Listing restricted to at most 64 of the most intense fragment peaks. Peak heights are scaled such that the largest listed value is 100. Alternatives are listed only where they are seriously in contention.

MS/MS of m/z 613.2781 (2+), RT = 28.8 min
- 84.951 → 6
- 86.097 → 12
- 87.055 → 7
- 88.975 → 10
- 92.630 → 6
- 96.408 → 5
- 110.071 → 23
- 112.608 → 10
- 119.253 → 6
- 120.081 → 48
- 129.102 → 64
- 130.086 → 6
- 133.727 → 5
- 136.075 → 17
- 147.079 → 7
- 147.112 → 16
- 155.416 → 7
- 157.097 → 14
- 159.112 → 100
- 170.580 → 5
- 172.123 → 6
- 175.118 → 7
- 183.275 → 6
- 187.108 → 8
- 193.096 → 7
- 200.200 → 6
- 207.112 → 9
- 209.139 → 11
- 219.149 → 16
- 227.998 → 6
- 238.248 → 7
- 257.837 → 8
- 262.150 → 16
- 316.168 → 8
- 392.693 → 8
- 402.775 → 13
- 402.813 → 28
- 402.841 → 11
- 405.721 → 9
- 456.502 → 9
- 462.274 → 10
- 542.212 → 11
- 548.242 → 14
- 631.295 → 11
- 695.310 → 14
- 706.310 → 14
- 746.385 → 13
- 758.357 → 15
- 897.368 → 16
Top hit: GVATSDFNGDSR
Estimated confidence: high
Modified residues: none
Chemical formula: C49H76N16O21
Explained intensity: 29%
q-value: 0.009
From protein: T-cell immunomodulatory protein (A0A3Q0KUC6)
Location: 105-116
Species: Schistosoma mansoni
Measured neutral mass: 1224.542 Da
Peak identities: 87.055 is Imm-N, 120.081 is Imm-F, 129.102 is a2, 157.097 is b2, 175.118 is y1, 262.150 is y2, 548.242 is y5, 695.310 is y6, 897.368 is y8

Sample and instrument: The biological material was derived from Schistosoma mansoni. Recorded for this sample: material: esophageal fragment of adult worm; time: adult, 45 days after mouse infection. enzyme=trypsin. Spectrometer: Q Exactive HF.